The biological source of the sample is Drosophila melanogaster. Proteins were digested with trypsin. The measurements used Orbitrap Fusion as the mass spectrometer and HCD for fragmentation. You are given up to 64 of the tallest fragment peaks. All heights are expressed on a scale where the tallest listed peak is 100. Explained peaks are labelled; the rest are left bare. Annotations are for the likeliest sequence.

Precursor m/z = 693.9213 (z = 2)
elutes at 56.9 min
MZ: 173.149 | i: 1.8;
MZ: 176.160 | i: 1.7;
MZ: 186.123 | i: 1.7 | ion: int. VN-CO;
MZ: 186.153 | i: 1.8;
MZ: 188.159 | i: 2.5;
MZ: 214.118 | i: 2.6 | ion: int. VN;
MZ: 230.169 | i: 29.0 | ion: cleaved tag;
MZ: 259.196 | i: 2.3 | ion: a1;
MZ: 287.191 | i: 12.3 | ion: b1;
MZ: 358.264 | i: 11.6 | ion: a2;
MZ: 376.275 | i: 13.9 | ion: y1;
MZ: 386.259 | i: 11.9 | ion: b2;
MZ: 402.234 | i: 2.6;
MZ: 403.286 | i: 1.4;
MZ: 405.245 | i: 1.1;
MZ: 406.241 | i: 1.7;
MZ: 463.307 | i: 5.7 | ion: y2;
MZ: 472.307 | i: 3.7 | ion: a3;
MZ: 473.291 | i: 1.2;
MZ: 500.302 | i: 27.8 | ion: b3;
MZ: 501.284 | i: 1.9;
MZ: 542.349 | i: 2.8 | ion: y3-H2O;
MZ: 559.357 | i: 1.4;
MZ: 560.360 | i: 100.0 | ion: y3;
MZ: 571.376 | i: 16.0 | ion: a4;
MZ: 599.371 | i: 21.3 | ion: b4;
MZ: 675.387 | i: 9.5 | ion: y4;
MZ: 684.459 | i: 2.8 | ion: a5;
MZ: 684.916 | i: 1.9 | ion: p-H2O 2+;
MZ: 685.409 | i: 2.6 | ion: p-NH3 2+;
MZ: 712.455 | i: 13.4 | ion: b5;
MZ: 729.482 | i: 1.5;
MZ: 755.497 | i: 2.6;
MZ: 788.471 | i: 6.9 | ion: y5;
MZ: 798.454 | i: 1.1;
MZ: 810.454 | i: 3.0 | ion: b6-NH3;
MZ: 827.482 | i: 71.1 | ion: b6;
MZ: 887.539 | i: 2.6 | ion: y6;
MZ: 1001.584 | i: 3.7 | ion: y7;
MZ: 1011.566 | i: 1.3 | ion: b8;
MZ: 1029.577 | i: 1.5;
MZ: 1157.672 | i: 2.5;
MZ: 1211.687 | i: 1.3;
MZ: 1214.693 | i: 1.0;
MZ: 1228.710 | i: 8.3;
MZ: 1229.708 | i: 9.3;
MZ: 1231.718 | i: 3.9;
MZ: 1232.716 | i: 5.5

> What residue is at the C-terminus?
Lysine (K)

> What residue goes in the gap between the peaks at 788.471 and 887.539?
Here the gap is 99.068, a match for valine (V) with its residue mass of 99.068.

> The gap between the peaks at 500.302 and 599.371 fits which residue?
The gap equals 99.069 and corresponds to valine (V), which has a residue mass of 99.068.

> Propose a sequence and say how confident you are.
(+229.16)-GVNVLDPSK(+229.16) [0.99]

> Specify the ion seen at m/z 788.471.
The ion y5 gives the peak at m/z 788.471; it corresponds to the last 5 residues (LDPSK), charge 1+.

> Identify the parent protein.
Cytosolic Prostaglandin E synthase (cPges, Q9VH95), residues 45 to 53.

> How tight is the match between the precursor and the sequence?
The m/z should be 693.9215 in theory, so the error is -0.3 ppm.